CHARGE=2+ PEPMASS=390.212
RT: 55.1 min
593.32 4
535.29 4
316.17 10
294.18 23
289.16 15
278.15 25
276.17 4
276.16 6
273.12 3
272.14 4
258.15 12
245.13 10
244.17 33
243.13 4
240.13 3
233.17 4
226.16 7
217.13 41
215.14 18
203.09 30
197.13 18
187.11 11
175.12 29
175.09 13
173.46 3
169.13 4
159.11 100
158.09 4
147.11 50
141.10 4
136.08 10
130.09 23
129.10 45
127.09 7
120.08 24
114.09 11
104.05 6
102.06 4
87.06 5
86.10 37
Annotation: 159.11 is a2 | 147.11 is y1 | 129.10 is y1-H2O | 86.10 is imm(L/I) | 203.09 is int. AM | 278.15 is y2 | 130.09 is y1-NH3 | 175.09 is int. AM-CO | 258.15 is b3 | 187.11 is b2 | 316.17 is int. AMI | 104.05 is imm(M) | 593.32 is y5 | 240.13 is b3-H2O
Best candidate: SVAMIMK [0.80]
Precursor neutral mass: 778.409 Da

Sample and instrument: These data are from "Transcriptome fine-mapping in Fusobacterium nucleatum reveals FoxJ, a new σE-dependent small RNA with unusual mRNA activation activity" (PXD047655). The sample was sourced from Fusobacterium nucleatum subsp. nucleatum ATCC 23726. The study maps transcript 5' and 3' ends in Fusobacterium nucleatum and characterises FoxJ, a sigma E-dependent small RNA. Proteomics compared cells overexpressing FoxJ from a plasmid with empty-plasmid controls, by analysis of an excised SDS gel band and by label-free total proteome analysis. Conditions of this sample: strain: ATCC 23726; material: cells; genome: NZ_CP028109.1. Digested with trypsin. Acquisition: HCD on Orbitrap Fusion.